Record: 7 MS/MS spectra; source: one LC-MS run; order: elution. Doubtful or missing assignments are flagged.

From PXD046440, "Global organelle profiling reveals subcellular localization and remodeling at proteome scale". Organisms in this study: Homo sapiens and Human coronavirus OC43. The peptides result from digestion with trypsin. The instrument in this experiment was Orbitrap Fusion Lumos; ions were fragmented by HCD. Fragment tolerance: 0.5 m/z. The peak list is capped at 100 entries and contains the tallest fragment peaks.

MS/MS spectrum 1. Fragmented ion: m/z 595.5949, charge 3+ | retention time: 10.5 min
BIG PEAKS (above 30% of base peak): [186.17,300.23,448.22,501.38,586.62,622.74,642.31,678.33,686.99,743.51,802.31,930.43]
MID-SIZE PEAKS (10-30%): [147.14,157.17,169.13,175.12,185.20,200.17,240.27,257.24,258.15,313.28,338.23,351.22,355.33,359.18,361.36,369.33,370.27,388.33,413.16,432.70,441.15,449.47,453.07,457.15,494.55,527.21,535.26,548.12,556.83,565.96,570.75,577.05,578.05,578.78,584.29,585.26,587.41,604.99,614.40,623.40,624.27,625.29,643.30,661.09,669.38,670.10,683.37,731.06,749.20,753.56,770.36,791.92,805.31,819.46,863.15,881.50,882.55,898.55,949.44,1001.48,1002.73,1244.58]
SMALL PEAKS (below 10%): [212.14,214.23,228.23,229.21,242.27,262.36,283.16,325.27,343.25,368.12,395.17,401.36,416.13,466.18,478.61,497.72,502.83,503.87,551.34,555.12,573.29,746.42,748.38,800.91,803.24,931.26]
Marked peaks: 157.17 is y1-H2O, 169.13 is b2-NH3, 175.12 is y1, 186.17 is b2, 283.16 is b3-NH3, 300.23 is b3, 343.25 is y3-H2O, 361.36 is y3, 413.16 is b4, 448.22 is y4, 501.38 is y9++, 565.96 is y10++, 622.74 is y11++, 642.31 is y6, 643.30 is y6 isotope, 669.38 is b12++, 686.99 is y12++, 743.51 is y13++, 748.38 is b14++, 802.31 is y7, 803.24 is y7 isotope, 930.43 is y8, 931.26 is y8 isotope, 1001.48 is y9, 1244.58 is y11
Peptide call: ANNLQNEAQC[+57.0215]GHSADR
Confidence in the match: 0.99

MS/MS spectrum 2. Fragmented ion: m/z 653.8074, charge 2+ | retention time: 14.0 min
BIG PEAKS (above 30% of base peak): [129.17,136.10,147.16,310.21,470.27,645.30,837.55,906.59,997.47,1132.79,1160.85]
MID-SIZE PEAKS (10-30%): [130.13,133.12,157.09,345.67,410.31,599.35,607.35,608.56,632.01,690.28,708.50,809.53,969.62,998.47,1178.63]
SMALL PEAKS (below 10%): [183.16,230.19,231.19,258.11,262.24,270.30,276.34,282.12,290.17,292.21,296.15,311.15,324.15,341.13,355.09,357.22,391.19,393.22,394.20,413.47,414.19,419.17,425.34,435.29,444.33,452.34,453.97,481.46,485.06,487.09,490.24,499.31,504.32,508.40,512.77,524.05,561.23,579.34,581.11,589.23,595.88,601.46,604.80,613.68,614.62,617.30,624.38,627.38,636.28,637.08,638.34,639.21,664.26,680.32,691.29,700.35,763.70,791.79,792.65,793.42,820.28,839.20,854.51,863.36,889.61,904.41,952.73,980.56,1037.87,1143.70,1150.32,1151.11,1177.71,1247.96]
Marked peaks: 129.17 is a1, 136.10 is imm(Y), 147.16 is y1, 270.30 is b2, 292.21 is y2-H2O, 310.21 is y2, 357.22 is b3, 444.33 is b4, 452.34 is y3-H2O, 470.27 is y3, 579.34 is a5, 599.35 is y4, 607.35 is b5, 700.35 is y5, 708.50 is b6, 837.55 is b7, 863.36 is y6, 980.56 is b8-NH3, 997.47 is b8, 998.47 is b8 isotope
Peptide call: RLSSYTEC[+57.0215]YK
Confidence in the match: 0.99

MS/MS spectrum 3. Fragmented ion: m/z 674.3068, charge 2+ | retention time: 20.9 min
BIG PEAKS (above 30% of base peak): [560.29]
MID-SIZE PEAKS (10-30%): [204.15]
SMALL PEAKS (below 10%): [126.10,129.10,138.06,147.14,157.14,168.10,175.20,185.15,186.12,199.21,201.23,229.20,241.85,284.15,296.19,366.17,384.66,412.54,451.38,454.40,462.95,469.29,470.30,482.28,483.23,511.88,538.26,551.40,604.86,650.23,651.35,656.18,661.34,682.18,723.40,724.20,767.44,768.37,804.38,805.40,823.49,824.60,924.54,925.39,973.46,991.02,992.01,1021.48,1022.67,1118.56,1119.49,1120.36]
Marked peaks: 560.29 is y6 or b5
Peptide call: GLNQM[+15.9949]NNGNGANK
Confidence in the match: 0.35
Close rivals: LDPNPEYWEGK (confidence 0.30); another sequence or form (confidence 0.35)

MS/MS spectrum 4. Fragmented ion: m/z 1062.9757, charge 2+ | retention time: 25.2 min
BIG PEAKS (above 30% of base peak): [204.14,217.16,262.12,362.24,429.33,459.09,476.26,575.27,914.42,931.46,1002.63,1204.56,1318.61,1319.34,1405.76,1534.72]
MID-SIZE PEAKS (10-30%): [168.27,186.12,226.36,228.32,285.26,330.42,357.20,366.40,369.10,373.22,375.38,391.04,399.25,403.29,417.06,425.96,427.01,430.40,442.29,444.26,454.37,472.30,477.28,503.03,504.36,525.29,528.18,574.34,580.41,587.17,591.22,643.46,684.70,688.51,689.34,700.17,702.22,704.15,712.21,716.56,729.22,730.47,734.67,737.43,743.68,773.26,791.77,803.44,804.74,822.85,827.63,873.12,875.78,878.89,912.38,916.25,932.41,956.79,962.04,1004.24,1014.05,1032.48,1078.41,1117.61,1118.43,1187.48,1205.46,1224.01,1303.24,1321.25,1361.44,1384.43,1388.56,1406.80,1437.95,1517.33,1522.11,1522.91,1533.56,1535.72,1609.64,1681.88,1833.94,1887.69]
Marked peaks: 217.16 is b2, 362.24 is y3, 444.26 is b4, 476.26 is y4, 477.28 is y4 isotope, 575.27 is y5, 591.22 is b5, 688.51 is y6, 702.22 is b6-H2O, 803.44 is y7, 931.46 is y8, 932.41 is y8 isotope, 1002.63 is y9, 1117.61 is y10, 1118.43 is y10 isotope, 1204.56 is y11, 1205.46 is y11 isotope, 1318.61 is y12, 1405.76 is y13, 1406.80 is y13 isotope, 1533.56 is b14-NH3, 1534.72 is y14, 1535.72 is y14 isotope, 1681.88 is y15
Peptide call: SELNM[+15.9949]ESNSDAQDLVNSQK
Confidence in the match: 0.90

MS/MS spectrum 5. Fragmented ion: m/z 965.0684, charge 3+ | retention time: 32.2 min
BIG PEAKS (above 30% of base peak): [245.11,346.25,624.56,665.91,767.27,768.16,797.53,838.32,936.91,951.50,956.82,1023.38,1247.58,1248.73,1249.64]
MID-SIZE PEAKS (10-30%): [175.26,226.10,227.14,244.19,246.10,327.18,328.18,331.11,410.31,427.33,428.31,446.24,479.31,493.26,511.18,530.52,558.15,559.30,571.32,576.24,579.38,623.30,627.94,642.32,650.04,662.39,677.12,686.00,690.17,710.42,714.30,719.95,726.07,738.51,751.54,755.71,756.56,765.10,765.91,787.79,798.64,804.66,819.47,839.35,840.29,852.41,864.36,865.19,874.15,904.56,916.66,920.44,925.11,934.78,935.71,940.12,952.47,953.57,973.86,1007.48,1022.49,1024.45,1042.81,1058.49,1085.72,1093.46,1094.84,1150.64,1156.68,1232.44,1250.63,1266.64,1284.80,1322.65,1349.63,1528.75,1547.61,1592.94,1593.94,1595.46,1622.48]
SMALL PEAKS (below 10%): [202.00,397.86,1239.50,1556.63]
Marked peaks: 331.11 is b4-H2O, 479.31 is y4, 576.24 is b6, 623.30 is y6, 624.56 is y14++, 665.91 is y15-H2O++, 710.42 is y7, 767.27 is y8, 768.16 is y8 isotope, 819.47 is b9, 838.32 is y9, 839.35 is y9 isotope, 951.50 is y10, 952.47 is y10 isotope, 1022.49 is y11, 1093.46 is y12, 1150.64 is y13 or y24-H2O++, 1247.58 is y14
Peptide call: SSSSNLGADDGYM[+15.9949]PM[+15.9949]TPGAALAGSGSGSC[+57.0215]R
Confidence in the match: 0.99

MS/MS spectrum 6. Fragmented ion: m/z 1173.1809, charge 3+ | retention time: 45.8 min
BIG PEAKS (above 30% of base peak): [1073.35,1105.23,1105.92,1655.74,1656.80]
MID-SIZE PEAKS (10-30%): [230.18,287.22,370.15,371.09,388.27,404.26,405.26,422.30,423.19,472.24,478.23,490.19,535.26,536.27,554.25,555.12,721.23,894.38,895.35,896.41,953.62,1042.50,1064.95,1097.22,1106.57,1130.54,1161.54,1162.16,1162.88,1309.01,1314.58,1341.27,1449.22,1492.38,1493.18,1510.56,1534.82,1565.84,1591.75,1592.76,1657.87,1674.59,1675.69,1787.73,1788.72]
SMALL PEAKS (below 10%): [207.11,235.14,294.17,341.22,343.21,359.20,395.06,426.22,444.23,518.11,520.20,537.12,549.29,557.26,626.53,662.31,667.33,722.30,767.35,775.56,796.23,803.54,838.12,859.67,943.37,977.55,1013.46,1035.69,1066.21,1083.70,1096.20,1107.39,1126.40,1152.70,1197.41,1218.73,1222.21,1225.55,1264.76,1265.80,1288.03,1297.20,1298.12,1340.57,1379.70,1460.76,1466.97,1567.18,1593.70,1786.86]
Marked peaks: 230.18 is b2, 287.22 is b3, 294.17 is y2, 370.15 is b4-H2O, 388.27 is b4, 404.26 is y3-H2O, 422.30 is y3, 535.26 is y4 or b5, 721.23 is y6, 894.38 is y25+++ or y16++, 895.35 is y8, 896.41 is y8 isotope, 1042.50 is y9, 1066.21 is b11-NH3, 1073.35 is b21++, 1105.23 is y20++, 1130.54 is b22++, 1161.54 is y21++, 1297.20 is y24++, 1340.57 is y25++, 1492.38 is y28++ or b29++, 1565.84 is y29++, 1655.74 is y15, 1656.80 is y15 isotope, 1786.86 is y16
Peptide call: NDGTFSDTSSAIIPSTHMPDANSEFSSGEIQM[+15.9949]K
Confidence in the match: 0.99

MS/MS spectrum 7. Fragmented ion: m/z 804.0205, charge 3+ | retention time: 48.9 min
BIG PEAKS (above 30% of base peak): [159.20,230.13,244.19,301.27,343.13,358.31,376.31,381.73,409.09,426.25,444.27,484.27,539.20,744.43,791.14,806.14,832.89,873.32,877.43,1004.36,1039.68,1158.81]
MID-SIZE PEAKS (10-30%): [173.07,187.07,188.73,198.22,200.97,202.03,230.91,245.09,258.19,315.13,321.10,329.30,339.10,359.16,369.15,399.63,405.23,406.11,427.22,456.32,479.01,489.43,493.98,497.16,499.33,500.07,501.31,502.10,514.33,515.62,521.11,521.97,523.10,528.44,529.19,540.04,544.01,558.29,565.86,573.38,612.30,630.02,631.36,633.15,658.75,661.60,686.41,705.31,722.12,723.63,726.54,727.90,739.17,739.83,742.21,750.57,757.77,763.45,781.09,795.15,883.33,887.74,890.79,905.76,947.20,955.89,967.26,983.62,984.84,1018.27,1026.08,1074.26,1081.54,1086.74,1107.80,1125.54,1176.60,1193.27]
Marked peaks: 301.27 is y6++, 376.31 is y3, 493.98 is y11++, 573.38 is b5, 612.30 is b6-H2O, 791.14 is b15-H2O++, 905.76 is b18++, 1004.36 is y21++, 1018.27 is b21++
Peptide call: NC[+57.0215]QGLGYSSQTMPSSGPGGPASNR
Confidence in the match: 0.90